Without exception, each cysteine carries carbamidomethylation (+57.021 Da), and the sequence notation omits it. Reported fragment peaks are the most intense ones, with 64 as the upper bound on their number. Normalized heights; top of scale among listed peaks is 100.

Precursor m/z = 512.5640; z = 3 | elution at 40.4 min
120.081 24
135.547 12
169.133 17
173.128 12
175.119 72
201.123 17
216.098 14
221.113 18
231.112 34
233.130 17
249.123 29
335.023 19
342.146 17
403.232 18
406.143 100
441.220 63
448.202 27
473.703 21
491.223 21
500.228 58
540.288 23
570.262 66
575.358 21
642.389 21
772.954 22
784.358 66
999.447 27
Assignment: EFM(ox)LSQDVEHER - 0.90
Elemental formula: C64H98N18O24S | Calculated monoisotopic mass: 1534.6722 Da | Intensity explained: 72% | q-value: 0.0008 | Protein's organism: Homo sapiens | Neutral mass: 1534.670 Da | Residues whose order the peaks leave open: E1-L4, S5-Q6, D7-V8, H10-E11
Ions assigned:
120.081 24 immonium F
135.547 12 ?
169.133 17 ?
173.128 12 LS-CO internal
175.119 72 y1
201.123 17 LS internal
216.098 14 SQ internal
221.113 18 y3++
231.112 34 ?
233.130 17 ?
249.123 29 a2
335.023 19 ?
342.146 17 ?
403.232 18 ?
406.143 100 b3-H2O
441.220 63 y3
448.202 27 y7-NH3++
473.703 21 ?
491.223 21 y8-H2O++
500.228 58 y8++
540.288 23 ?
570.262 66 y4
575.358 21 ?
642.389 21 ?
772.954 22 ?
784.358 66 y6
999.447 27 y8

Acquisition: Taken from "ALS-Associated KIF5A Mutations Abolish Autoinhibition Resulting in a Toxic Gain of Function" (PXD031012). The biological material was derived from Homo sapiens. The study asks how ALS-linked KIF5A mutations causing exon 27 skipping alter the motor protein's function and interactions. V5-tagged wild-type KIF5A or the ALS mutant lacking exon 27 was expressed in a neuroblastoma cell line, immunoprecipitated, and its interacting proteins were identified by LC-MS/MS. Anti-V5 immunoprecipitation from transfected SK-N-AS lysates, soft elution, short SDS-PAGE, in-gel trypsin digestion; nanoAcquity C18 nanoLC, 90 min gradient, Q Exactive positive ESI, top-10 DDA with HCD. Protease: trypsin.